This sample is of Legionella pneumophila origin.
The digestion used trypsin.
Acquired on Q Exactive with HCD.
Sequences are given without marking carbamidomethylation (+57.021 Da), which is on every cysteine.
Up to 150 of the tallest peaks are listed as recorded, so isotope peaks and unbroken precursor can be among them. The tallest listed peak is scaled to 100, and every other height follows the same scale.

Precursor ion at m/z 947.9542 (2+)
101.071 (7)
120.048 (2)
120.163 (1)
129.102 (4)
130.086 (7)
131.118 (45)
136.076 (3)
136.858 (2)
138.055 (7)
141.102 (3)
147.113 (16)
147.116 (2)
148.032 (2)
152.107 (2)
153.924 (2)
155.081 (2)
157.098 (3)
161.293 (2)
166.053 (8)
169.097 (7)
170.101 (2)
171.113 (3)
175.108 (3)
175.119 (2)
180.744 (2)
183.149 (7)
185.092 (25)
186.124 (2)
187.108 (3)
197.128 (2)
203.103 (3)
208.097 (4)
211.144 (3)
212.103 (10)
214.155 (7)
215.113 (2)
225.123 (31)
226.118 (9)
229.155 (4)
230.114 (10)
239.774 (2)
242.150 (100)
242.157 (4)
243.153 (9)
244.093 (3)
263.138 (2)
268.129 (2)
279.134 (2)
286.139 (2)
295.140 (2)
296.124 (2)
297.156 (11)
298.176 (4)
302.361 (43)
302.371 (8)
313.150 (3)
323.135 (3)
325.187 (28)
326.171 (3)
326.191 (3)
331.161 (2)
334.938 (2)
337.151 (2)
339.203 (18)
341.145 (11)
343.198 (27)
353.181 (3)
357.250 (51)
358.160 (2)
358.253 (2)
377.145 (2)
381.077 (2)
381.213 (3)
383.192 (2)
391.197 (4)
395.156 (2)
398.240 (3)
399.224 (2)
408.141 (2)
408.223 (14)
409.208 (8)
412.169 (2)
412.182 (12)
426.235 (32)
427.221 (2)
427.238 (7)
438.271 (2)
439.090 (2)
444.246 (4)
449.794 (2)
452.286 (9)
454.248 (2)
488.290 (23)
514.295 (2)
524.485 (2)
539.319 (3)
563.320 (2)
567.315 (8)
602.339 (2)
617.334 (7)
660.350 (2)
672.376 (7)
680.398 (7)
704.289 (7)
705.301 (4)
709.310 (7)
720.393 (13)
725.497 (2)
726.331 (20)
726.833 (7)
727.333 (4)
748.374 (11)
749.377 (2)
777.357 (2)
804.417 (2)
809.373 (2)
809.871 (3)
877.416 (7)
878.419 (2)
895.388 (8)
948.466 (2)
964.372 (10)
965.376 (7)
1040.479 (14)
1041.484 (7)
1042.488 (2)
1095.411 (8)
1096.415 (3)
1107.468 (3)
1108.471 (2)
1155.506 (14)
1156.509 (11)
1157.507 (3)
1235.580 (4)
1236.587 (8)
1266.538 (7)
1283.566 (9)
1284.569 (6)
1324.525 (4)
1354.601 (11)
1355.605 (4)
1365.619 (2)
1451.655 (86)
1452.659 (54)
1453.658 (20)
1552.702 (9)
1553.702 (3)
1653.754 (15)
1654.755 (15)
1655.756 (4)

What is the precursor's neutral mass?
It comes to 1893.894 Da, via (m/z − 1.00728) × 2.

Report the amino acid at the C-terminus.
Residue: lysine (K).

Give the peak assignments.
y1 +K at 147.113, y3 +PI at 357.250, y4 +M at 488.290, y5 +E at 617.334, y6 +M at 748.374, y7 +E at 877.416, y8 +Y at 1040.479, y9 +D at 1155.506, y10 +Q at 1283.566, y11 +A at 1354.601, y12 +P at 1451.655, y12^2+ at 726.331, y13 +T at 1552.702, y14 +T at 1653.754, b2 +LQ at 242.150, b3 +T at 343.198, b4 +T at 444.246, y1-H2O at 129.102, y1-NH3 at 130.086, y10-NH3 at 1266.538, b2-NH3 at 225.123, b3-H2O at 325.187, b3-NH3 at 326.171, b4-H2O at 426.235, b4-NH3 at 427.221, a2 at 214.155, int(PA-CO) at 141.102, int(PA) at 169.097, int(TT-CO) at 175.108, int(PI-CO) at 183.149, int(TT-H2O) at 185.092, int(TT) at 203.103, int(PI) at 211.144, int(QT-H2O) at 212.103, int(QT) at 230.114, int(QD) at 244.093, int(PAQ) at 297.156, int(QTT-H2O) at 313.150, int(QTT) at 331.161, int(DYE) at 408.141, int(PAQD) at 412.182, int(PAQDYE) at 704.289, imm(Q) at 101.071, imm(Y) at 136.076, int(PA) isotope at 170.101, b2 isotope at 243.153, b3-H2O isotope at 326.191, y3 isotope at 358.253, b4-H2O isotope at 427.238, y12^2+ isotope at 726.833, y12^2+ 2nd isotope at 727.333, y6 isotope at 749.377, y7 isotope at 878.419, y8 isotope at 1041.484, y8 2nd isotope at 1042.488, y9 isotope at 1156.509, y9 2nd isotope at 1157.507, y10 isotope at 1284.569, y11 isotope at 1355.605, y12 isotope at 1452.659, y12 2nd isotope at 1453.658, y13 isotope at 1553.702, y14 isotope at 1654.755, y14 2nd isotope at 1655.756

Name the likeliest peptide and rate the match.
LQTTPAQDYEMEMPIK
Match probability: 0.99

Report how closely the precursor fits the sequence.
Theoretical m/z = 947.9499, thus error = +4.5 ppm.